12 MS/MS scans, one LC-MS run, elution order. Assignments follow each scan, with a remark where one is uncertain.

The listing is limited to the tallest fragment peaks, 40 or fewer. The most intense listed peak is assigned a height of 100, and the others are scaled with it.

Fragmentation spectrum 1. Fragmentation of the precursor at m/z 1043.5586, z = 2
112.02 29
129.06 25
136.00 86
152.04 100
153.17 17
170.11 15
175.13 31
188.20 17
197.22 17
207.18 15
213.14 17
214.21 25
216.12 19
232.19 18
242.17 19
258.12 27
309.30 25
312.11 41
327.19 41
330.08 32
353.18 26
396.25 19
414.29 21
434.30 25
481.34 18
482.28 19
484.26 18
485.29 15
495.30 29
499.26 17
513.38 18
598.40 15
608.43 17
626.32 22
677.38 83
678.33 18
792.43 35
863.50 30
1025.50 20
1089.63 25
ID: QIQEINTGILIAN[Deamidated]GADMKR - highly likely, 85%
Peak labels: 175.13 is y1+ | 214.21 is a2+ | 242.17 is b2+ | 353.18 is b3-NH3+ | 434.30 is y3+ | 481.34 is b4-H2O+ | 482.28 is b4-NH3+ | 499.26 is b4+ | 677.38 is y6+ | 678.33 is y6+ 13C | 792.43 is y7+ | 863.50 is y8+ | 1089.63 is y10+

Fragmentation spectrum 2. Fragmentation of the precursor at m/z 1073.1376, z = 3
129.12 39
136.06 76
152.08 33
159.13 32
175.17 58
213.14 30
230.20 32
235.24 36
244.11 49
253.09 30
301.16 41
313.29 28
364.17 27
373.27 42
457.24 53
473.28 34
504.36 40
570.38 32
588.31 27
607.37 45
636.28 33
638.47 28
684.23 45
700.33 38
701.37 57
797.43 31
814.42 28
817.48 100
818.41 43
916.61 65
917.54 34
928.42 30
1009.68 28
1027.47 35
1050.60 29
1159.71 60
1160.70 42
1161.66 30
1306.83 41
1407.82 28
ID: NDAM[Oxidation]HDPMVNESYC[Carbamidomethyl]ETFGWVSKENLAR via the M+1 peak - about even, 50%; or NDAMHDPM[Oxidation]VNESYC[Carbamidomethyl]ETFGWVSKENLAR via the M+1 peak - about even, 45%
Same sequence; the site is what is uncertain.
Peak labels, assuming the first: 136.06 is Y immonium | 159.13 is W immonium | 175.17 is y1+ | 213.14 is b2-NH3+ | 230.20 is b2+ | 301.16 is b3+ | 473.28 is y4+ | 700.33 is b6+ | 797.43 is b7+ | 817.48 is y7+ | 818.41 is y7+ 13C | 916.61 is y8+ | 917.54 is y8+ 13C | 928.42 is b8+ | 1027.47 is b9+ | 1159.71 is y10+ | 1160.70 is y10+ 13C | 1306.83 is y11+ | 1407.82 is y12+

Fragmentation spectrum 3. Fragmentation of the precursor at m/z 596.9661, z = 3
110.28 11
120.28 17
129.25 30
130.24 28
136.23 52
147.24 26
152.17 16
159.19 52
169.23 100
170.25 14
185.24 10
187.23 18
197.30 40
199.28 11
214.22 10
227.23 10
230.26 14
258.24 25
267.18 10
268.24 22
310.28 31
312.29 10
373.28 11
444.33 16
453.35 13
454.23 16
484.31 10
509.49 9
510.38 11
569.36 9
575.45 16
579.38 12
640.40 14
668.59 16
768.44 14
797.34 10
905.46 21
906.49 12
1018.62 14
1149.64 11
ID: PVAWWMLHEETVYK - almost certain, 99%
Peak labels: 110.28 is H immonium | 129.25 is y1-H2O+ | 136.23 is Y immonium | 147.24 is y1+ | 159.19 is W immonium | 169.23 is a2+ | 197.30 is b2+ | 268.24 is b3+ | 310.28 is y2+ | 444.33 is y7-H2O++ | 453.35 is y7++ | 454.23 is b4+ | 510.38 is y4+ | 575.45 is y9++ | 640.40 is b5+ or b10++ | 668.59 is y10++ | 768.44 is y6+ | 797.34 is y12++ | 905.46 is y7+ | 906.49 is y7+ 13C | 1018.62 is y8+ | 1149.64 is y9+

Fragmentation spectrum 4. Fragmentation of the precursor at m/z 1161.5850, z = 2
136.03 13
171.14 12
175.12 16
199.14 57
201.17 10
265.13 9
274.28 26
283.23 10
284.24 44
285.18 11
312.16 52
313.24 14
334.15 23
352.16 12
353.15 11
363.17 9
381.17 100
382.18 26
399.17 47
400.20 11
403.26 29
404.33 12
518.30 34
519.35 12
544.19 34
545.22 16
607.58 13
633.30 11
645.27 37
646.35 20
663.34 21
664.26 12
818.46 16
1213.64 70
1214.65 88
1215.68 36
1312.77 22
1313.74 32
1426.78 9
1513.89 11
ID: [Delta:H(2)C(2)]-DGISYTFSIVPNALGKDDEVR - highly likely, 90%
Peak labels: 136.03 is Y immonium | 171.14 is a2+ | 175.12 is y1+ | 199.14 is b2+ | 274.28 is y2+ | 284.24 is a3+ | 312.16 is b3+ | 381.17 is b4-H2O+ | 382.18 is b4-H2O+ 13C | 399.17 is b4+ | 400.20 is b4+ 13C | 403.26 is y3+ | 518.30 is y4+ | 519.35 is y4+ 13C | 544.19 is b5-H2O+ | 545.22 is b5-H2O+ 13C | 607.58 is y11++ | 633.30 is y5+ | 645.27 is b6-H2O+ | 646.35 is b6-H2O+ 13C | 663.34 is b6+ | 818.46 is y7+ | 1213.64 is y11+ | 1312.77 is y12+

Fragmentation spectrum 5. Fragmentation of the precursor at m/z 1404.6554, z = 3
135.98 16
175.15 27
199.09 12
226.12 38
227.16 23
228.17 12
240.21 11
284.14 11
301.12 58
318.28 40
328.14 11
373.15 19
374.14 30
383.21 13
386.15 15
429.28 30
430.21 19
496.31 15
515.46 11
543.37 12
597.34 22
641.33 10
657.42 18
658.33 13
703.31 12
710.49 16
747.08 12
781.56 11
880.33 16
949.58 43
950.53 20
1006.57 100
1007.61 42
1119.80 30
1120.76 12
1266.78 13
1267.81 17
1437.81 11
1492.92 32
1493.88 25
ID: YHQFSGC[Carbamidomethyl]INC[Carbamidomethyl]GLC[Carbamidomethyl]YAAC[Carbamidomethyl]PQFGLNPEFIGPAAITLAHR via the M+1 peak - more likely than not, 75%; or YHQFSGC[Carbamidomethyl]INC[Carbamidomethyl]GLC[Carbamidomethyl]YAAC[Carbamidomethyl]PQFGLN[Deamidated]PEFIGPAAITLAHR - less likely, 10%
Deamidation and a 13C precursor both add about 1 Da.
Peak labels, assuming the first: 175.15 is y1+ | 284.14 is b2-NH3+ | 301.12 is b2+ | 383.21 is y3+ | 429.28 is b3+ | 496.31 is y4+ | 597.34 is y5+ | 703.31 is b6-NH3+ | 710.49 is y6+ | 747.08 is y14++ | 781.56 is y7+ | 880.33 is b7+ | 949.58 is y9+ | 950.53 is y9+ 13C | 1006.57 is y10+ | 1007.61 is y10+ 13C | 1119.80 is y11+ | 1120.76 is y11+ 13C | 1266.78 is y12+ | 1492.92 is y14+ | 1493.88 is y14+ 13C

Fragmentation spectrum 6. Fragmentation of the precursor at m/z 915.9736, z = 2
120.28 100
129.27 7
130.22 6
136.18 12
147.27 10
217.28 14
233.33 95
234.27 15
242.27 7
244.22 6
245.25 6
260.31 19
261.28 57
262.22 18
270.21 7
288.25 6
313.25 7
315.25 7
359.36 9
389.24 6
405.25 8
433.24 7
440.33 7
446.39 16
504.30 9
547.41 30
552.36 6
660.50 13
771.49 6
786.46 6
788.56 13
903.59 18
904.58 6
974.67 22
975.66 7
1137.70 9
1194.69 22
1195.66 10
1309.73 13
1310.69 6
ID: FLFNN[Deamidated]GYADQITSVLK - highly likely, 85%; or FLFNNGYADQITSVLK via the M+1 peak - less likely, 10%
Peak labels, assuming the first: 129.27 is y1-H2O+ | 136.18 is Y immonium | 147.27 is y1+ | 233.33 is a2+ | 242.27 is y2-H2O+ | 244.22 is b2-NH3+ | 260.31 is y2+ | 261.28 is b2+ | 359.36 is y3+ | 446.39 is y4+ | 504.30 is b4-H2O+ | 547.41 is y5+ | 660.50 is y6+ | 771.49 is y7-NH3+ | 788.56 is y7+ | 903.59 is y8+ | 904.58 is y8+ 13C | 974.67 is y9+ | 975.66 is y9+ 13C | 1137.70 is y10+ | 1194.69 is y11+ | 1195.66 is y11+ 13C | 1309.73 is y12+ | 1310.69 is y12+ 13C

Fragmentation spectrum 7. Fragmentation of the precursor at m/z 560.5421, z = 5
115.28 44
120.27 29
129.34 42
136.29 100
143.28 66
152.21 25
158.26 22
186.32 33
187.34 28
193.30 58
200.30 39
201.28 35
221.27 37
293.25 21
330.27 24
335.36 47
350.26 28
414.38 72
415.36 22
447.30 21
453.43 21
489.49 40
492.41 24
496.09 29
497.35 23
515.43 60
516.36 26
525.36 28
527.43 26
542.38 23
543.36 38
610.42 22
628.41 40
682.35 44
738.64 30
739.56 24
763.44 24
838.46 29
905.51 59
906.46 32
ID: NAFALKIPALLGILATHSLDKPVPGLK via the M+1 peak - more likely than not, 70%
Peak labels: 120.27 is F immonium | 158.26 is a2+ | 186.32 is b2+ | 414.38 is y4+ | 415.36 is y4+ 13C | 527.43 is y10++ | 610.42 is y6+ | 682.35 is y13++ | 738.64 is y7+ | 838.46 is b8-NH3+

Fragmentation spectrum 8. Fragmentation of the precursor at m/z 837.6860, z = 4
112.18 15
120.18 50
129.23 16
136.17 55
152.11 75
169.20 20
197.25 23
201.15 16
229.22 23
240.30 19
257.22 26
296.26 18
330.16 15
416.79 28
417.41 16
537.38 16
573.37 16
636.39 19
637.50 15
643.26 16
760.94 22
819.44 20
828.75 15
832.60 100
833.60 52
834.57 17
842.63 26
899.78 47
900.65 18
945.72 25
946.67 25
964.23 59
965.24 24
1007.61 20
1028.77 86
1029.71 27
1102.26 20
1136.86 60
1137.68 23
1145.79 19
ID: no reliable match

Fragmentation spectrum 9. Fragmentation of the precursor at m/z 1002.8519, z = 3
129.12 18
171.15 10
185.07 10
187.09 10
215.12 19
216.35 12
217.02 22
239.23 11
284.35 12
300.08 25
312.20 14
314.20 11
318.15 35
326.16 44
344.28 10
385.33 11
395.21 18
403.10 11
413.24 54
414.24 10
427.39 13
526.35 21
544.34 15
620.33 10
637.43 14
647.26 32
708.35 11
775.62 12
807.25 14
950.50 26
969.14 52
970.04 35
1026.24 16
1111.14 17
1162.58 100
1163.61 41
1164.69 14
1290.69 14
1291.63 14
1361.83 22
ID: no confident match

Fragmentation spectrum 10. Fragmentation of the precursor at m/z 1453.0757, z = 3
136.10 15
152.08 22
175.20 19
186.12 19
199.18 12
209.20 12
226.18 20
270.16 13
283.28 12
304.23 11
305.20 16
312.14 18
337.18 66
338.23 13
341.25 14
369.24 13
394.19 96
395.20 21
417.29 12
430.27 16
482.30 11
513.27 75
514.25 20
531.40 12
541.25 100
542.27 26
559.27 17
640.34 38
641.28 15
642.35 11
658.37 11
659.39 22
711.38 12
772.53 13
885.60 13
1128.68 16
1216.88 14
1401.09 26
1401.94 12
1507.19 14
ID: EPQGFVADATINTPNGVLVASGKHEDMYTAINELINKLER via the M+2 peak - about even, 45%; or EPQGFVADATINTPN[Deamidated]GVLVASGKHEDMYTAINELINKLER via the M+1 peak - about even, 40%
Deamidation and a 13C precursor both add about 1 Da.
Peak labels, assuming the first: 136.10 is Y immonium | 175.20 is y1+ | 199.18 is a2+ | 209.20 is y3++ or b2-H2O+ | 304.23 is y2+ | 337.18 is b3-H2O+ | 394.19 is b4-H2O+ | 417.29 is y3+ | 541.25 is b5-H2O+ | 559.27 is b5+ | 640.34 is b6-H2O+ | 641.28 is b6-H2O+ 13C | 658.37 is b6+ | 659.39 is y5+ | 711.38 is b7-H2O+ | 772.53 is y6+ | 885.60 is y7+ | 1128.68 is y9+ | 1216.88 is y21++ | 1401.09 is y25++

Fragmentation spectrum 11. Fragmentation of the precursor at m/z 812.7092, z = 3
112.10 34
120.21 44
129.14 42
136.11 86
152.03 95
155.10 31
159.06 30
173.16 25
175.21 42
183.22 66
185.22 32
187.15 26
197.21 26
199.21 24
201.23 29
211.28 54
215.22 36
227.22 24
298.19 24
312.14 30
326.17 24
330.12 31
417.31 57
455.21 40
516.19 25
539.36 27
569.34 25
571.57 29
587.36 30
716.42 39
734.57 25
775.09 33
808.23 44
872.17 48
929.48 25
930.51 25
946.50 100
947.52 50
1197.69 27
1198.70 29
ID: ELAGWMC[Carbamidomethyl]DVLDSIN[Deamidated]DEAVIER - highly likely, 85%
Peak labels: 159.06 is W immonium | 175.21 is y1+ | 215.22 is a2+ | 417.31 is y3+ | 516.19 is y4+ | 539.36 is b5-H2O+ | 569.34 is y5-H2O+ | 587.36 is y5+ | 716.42 is y6+ | 929.48 is y8-NH3+ | 946.50 is y8+ | 947.52 is y8+ 13C

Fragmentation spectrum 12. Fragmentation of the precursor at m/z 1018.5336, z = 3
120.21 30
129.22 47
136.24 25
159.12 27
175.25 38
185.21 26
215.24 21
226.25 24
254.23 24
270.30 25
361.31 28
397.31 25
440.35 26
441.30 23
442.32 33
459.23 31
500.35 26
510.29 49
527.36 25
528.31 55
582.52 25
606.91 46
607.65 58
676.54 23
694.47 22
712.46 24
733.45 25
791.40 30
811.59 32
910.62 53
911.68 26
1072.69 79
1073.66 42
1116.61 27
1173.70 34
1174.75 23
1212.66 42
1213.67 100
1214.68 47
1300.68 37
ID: SGVGGGILAVVPGVMGIAAFSPPLDEEGN[Deamidated]SVR - more likely than not, 75%; or SGVGGGILAVVPGVMGIAAFSPPLDEEGNSVR via the M+1 peak - less likely, 10%
Deamidation and a 13C precursor both add about 1 Da.
Peak labels, assuming the first: 120.21 is F immonium | 175.25 is y1+ | 226.25 is b3-H2O+ | 361.31 is y3+ | 397.31 is b6-H2O+ | 500.35 is a7+ | 510.29 is y9++ or b7-H2O+ | 528.31 is b7+ | 582.52 is b14++ | 607.65 is y11++ | 676.54 is b16++ | 694.47 is b9-H2O+ | 712.46 is b9+ | 791.40 is y7+ | 811.59 is b10+ | 910.62 is b11+ | 911.68 is b11+ 13C | 1072.69 is y21++ | 1116.61 is y10+ | 1213.67 is y11+ | 1214.68 is y11+ 13C | 1300.68 is y12+

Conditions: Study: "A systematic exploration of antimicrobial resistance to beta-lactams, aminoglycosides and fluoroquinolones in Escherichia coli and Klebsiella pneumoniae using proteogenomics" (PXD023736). The sample is from Escherichia coli. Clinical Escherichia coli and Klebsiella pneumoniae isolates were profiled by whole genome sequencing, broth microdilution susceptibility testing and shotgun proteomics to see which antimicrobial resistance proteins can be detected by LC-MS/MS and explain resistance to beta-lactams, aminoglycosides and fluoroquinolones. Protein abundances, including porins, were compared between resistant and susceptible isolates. Conditions of this sample: material: cell pellet; medium: Mueller-Hinton II broth; time: overnight culture. The enzyme used for digestion was trypsin. Instrument used: Orbitrap Fusion Lumos. Fragmentation used: HCD. Fragment tolerance: 0.5 m/z.